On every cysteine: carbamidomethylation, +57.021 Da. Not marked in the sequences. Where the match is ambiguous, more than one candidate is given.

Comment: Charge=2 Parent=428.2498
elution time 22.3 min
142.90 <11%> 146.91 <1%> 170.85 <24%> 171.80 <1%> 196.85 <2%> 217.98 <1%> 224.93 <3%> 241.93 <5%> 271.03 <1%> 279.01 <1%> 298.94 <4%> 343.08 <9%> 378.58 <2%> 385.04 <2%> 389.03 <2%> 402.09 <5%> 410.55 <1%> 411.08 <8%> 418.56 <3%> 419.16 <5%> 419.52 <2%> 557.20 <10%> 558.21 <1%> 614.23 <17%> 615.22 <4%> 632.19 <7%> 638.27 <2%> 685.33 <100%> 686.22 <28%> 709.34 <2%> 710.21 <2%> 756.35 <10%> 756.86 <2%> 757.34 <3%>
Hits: {"VAAGPEIAK": 0.99}
Formula: C38H66N10O12 | Error: -1.3 ppm | Share of listed intensity explained: 83% | Bond coverage: 6 of 8 | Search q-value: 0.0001 | Stretches of unproven order: P5-I7
Marked peaks: 685.33 [y7+] | 686.22 [y7+ isotope] | 170.85 [b2+] | 614.23 [y6+] | 142.90 [a2+] | 756.35 [y8+] | 557.20 [y5+] | 343.08 [y7++] | 241.93 [b3+] | 419.16 [prec-H2O++] | 298.94 [b4+] | 615.22 [y6+ isotope] | 378.58 [y8++] | 709.34 [b8+] | 638.27 [b7+] | 558.21 [y5+ isotope]

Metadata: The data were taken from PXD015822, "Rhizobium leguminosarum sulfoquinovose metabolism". The sample comes from Rhizobium cf. leguminosarum. Conditions of this sample: material: whole cell lysate; treatment: sulfoquinovose. The peptides result from digestion with trypsin. MS2 spectra: CID, acquired on LTQ Orbitrap Elite. Fragment tolerance: 0.5 m/z.